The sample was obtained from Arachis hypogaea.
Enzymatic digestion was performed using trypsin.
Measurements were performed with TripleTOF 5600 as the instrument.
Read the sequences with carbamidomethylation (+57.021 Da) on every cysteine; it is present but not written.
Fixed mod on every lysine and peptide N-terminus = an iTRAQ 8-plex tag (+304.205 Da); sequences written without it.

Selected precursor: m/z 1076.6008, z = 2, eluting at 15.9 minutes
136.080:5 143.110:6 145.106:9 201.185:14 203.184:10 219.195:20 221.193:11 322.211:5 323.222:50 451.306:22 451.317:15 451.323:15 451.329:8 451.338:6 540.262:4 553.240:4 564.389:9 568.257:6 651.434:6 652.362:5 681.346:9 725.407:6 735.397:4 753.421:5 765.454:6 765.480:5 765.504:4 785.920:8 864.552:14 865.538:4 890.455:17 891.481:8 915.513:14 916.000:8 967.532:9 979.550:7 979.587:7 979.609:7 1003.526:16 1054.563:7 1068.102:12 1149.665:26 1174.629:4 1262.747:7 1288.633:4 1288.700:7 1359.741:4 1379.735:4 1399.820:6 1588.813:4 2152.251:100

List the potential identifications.
PSYTHIGIDVNSIK (high, 99%)

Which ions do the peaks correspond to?
ion	m/z
y1	451.317
y3	651.434
b3	652.362
b4-H2O	735.397
b4	753.421
y4	765.480
b12-H2O²⁺	785.920
y5	864.552
b5	890.455
y6	979.587
parent-NH3²⁺	1068.102
y8	1149.665
y9	1262.747
b9	1288.700
y10	1399.820
b12	1588.813

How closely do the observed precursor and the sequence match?
Theoretical m/z = 1076.6147, thus error = -12.9 ppm.

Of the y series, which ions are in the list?
y1, y3, y4, y5, y6, y8, y9 and y10.

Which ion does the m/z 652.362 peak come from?
mz=652.362; ion=b3; description=the first 3 residues (PSY), charge 1+